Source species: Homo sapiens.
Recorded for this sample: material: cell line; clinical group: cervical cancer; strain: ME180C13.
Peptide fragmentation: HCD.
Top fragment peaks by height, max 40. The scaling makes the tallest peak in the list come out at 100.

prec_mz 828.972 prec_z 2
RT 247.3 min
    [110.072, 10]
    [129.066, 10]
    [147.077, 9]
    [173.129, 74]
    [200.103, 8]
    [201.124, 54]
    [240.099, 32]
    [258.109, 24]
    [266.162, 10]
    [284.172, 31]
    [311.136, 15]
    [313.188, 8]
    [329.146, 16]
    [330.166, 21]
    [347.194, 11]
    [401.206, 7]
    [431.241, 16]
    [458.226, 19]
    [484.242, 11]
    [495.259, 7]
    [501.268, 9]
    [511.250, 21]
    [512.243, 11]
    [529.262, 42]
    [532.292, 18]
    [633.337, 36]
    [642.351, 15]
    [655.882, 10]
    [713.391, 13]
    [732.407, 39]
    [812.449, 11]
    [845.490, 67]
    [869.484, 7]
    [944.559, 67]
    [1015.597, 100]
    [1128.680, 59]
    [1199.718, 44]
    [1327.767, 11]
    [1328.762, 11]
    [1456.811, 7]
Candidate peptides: {"SLEQALAVLVTTFHK": "99%"}
Modifications: none
Theoretical neutral mass: 1655.9247 Da
Matched intensity: 93%
Protein: Protein S100-A2 (S100A2, P29034)
Species: Homo sapiens
Precursor neutral mass: 1655.929 Da
Residues the ladder does not order: S1-L2, H14-K15
Matched peaks: Imm-H = 110.072 | a2 = 173.129 | int QA = 200.103 | b2 = 201.124 | int EQ-H2O = 240.099 | int EQ = 258.109 | y2-H2O = 266.162 | y2 = 284.172 | int EQA-H2O = 311.136 | int QAL = 313.188 | int EQA = 329.146 | b3 = 330.166 | y3 = 431.241 | b4 = 458.226 | a5 = 501.268 | b5-H2O = 511.250 | b5 = 529.262 | y4 = 532.292 | y5 = 633.337 | b6 = 642.351 | y12-NH3^2 = 655.882 | b7 = 713.391 | y6 = 732.407 | b8 = 812.449 | y7 = 845.490 | y8 = 944.559 | y9 = 1015.597 | y10 = 1128.680 | y11 = 1199.718 | y12 = 1327.767 | y12+i = 1328.762 | y13 = 1456.811